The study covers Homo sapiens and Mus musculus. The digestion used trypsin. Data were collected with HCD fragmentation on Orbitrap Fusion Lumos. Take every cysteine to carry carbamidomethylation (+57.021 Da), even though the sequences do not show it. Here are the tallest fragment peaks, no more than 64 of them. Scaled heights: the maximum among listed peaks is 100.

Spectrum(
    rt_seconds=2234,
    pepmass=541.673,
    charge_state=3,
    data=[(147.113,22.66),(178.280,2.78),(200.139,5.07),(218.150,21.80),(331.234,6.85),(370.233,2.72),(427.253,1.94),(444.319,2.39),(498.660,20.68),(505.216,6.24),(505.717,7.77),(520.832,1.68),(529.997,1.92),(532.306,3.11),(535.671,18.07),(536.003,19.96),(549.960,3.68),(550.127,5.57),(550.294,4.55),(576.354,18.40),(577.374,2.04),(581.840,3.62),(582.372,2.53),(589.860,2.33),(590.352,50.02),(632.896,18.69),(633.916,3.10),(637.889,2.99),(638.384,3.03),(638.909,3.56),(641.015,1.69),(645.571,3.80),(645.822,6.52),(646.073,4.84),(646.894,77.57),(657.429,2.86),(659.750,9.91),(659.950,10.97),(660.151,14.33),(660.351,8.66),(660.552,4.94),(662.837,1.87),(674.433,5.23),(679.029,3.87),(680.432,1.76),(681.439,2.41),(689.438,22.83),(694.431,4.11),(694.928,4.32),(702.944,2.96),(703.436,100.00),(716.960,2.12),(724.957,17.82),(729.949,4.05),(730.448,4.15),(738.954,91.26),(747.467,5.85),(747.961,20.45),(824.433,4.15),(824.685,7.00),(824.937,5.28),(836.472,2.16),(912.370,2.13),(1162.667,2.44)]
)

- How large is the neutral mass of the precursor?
  A neutral mass of 1621.997 Da follows from (m/z − 1.00728) × 3.

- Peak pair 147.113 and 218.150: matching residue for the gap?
  The spacing of 71.037 matches alanine (A), whose residue mass is 71.037.

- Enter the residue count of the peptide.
  It contains 14 residues.

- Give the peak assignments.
  147.11 y1+ +K, 218.15 y2+ +A, 331.23 y3+ +L, 444.32 y4+ +I, 657.43 y6+ +NV, 520.83 y9++ +RNL, 577.37 y10++ +I, 633.92 y11++ +L, 498.66 y13+++ +AR, 370.23 b6++, 427.25 b7++ +N, 590.35 b10++ +LNV, 646.89 b11++ +I, 703.44 b12++ +L, 738.95 b13++ +A, 200.14 y2-H2O+, 836.47 b7-NH3+, 532.31 b9-NH3++, 1162.67 b10-NH3+, 581.84 b10-NH3++, 637.89 b11-H2O++, 638.38 b11-NH3++, 694.43 b12-H2O++, 694.93 b12-NH3++, 729.95 b13-H2O++, 730.45 b13-NH3++, 535.67 precursor-H2O+++, 536.00 precursor-NH3+++

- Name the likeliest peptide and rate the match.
  EARLIRNLNVILAK, 99%